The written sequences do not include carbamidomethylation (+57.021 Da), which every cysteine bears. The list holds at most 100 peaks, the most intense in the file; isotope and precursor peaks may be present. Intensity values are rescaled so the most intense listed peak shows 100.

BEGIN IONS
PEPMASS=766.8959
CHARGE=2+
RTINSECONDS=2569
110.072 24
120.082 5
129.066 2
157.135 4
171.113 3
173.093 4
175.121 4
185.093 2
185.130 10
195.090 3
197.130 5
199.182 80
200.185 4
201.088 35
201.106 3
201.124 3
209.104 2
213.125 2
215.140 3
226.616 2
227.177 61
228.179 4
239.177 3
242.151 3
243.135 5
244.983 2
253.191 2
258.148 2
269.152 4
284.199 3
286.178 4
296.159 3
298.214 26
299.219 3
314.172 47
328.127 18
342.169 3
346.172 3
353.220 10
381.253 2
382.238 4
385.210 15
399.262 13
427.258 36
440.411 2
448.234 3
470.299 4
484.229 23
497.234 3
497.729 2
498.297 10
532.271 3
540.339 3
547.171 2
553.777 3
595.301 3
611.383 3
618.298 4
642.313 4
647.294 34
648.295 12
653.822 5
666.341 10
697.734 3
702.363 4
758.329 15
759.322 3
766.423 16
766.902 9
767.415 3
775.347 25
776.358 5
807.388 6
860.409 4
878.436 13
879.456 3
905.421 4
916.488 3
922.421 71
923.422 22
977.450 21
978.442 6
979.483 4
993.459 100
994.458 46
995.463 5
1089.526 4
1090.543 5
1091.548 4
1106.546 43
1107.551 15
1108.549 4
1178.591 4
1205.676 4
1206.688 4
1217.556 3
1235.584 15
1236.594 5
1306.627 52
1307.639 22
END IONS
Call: LIAEIAFQYRHGD - 90%
Mods: none; Theoretical neutral mass: 1531.7783 Da; Precursor error: -0.7 ppm; Backbone bonds with an ion: 9 of 12; Protein's organism: Homo sapiens; Order not fixed by the main ion series: H11-D13
Marked peaks: 993.459 (y8); 199.182 (a2); 922.421 (y7); 227.177 (b2); 1306.627 (y11); 314.172 (internal IAE); 994.458 (y8 M+1); 1106.546 (y9); 427.258 (b4); 201.088 (internal AE); 647.294 (y5); 298.214 (b3); 775.347 (y6); 110.072 (imm H); 484.229 (y4); 923.422 (y7 M+1); 1307.639 (y11 M+1); 328.127 (y3); 758.329 (y6-NH3); 1107.551 (y9 M+1); 385.210 (internal AEIA); 1235.584 (y10); 399.262 (a4); 648.295 (y5 M+1); 185.130 (internal IA); 766.902 (precursor²⁺); 243.135 (internal EI); 120.082 (imm F); 653.822 (y11²⁺); 1236.594 (y10 M+1); 995.463 (y8 M+2); 173.093 (internal AE-CO); 1206.688 (b10 M+1); 1089.526 (y9-NH3); 618.298 (y10²⁺); 1108.549 (y9 M+2); 200.185 (a2 M+1); 1205.676 (b10); 157.135 (internal IA-CO); 228.179 (b2 M+1); 497.234 (y8²⁺); 215.140 (internal EI-CO); 540.339 (b5); 299.219 (b3 M+1); 553.777 (y9²⁺); 448.234 (internal QYR); 195.090 (internal HG); 595.301 (internal FQYR); 611.383 (b6)

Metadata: Sample from Homo sapiens. Frag. method: HCD.